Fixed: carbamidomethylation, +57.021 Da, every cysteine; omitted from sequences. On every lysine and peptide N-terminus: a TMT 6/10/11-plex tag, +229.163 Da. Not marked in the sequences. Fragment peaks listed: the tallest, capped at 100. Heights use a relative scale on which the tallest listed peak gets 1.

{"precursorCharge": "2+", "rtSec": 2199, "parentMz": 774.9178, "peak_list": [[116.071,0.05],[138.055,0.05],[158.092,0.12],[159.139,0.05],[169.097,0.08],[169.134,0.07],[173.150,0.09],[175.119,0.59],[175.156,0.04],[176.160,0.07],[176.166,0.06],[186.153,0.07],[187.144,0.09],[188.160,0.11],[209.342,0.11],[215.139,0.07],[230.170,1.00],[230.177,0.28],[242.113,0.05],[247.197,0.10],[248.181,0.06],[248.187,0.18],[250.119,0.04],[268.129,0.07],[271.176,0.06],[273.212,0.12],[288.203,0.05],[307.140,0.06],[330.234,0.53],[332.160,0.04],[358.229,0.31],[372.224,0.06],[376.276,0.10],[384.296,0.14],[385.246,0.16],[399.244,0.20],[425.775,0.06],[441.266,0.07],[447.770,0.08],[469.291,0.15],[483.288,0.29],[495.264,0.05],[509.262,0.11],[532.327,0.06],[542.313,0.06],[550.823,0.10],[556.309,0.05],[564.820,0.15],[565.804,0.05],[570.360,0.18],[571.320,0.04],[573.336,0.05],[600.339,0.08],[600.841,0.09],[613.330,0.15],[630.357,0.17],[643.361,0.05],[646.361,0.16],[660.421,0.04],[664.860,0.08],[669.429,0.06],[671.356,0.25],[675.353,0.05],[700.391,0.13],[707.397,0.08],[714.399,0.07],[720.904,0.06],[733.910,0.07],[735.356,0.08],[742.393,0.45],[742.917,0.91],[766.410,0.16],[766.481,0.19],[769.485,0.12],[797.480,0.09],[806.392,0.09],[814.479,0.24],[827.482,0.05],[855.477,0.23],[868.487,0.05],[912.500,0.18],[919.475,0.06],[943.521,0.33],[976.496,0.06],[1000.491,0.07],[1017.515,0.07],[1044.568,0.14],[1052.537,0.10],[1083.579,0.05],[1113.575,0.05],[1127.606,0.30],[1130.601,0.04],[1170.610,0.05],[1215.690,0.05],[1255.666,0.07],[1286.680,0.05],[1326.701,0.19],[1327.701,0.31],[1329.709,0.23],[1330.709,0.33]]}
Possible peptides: {"QM[Oxidation]TEAIGPSTIR": "confident"}
Modified residues: oxidation on M2
Formula: C62[13C]4H114N17[15N]O22S
Calculated monoisotopic mass: 1547.8180 Da
Precursor error: +1.9 ppm
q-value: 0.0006
Taxon: Homo sapiens
Precursor neutral mass: 1547.821 Da
Order taken from the database: P8-T10
Ion assignments:
y1	175.119
y2	288.203
y5	573.336
y6	630.357
y7^2+	372.224
y8	814.479
y9	943.521
y10	1044.568
b1	358.229
b4	735.356
b5	806.392
b6	919.475
b7	976.496
y1-17	158.092
y2-17	271.176
y5-17	556.309
y6-17	613.330
y11-64	1127.606
b2-64	441.266
b3-64	542.313
b4-64	671.356
b5-64	742.393
b6-64	855.477
b7-64	912.500
a1	330.234
prec-64^2+	742.917
prec-17^2+	766.410
internal-GPS	242.113
cleaved tag	230.170

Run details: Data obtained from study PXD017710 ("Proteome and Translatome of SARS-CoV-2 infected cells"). Organism(s): Homo sapiens. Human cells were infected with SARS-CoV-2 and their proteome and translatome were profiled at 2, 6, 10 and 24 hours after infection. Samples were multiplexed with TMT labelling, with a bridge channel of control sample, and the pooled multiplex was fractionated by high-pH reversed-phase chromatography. Recorded for this sample: run type: fraction series; material: cells; fraction: 4. Enzyme used for proteolysis: trypsin. Tandem mass spectra were obtained on Q Exactive HF by means of HCD fragmentation.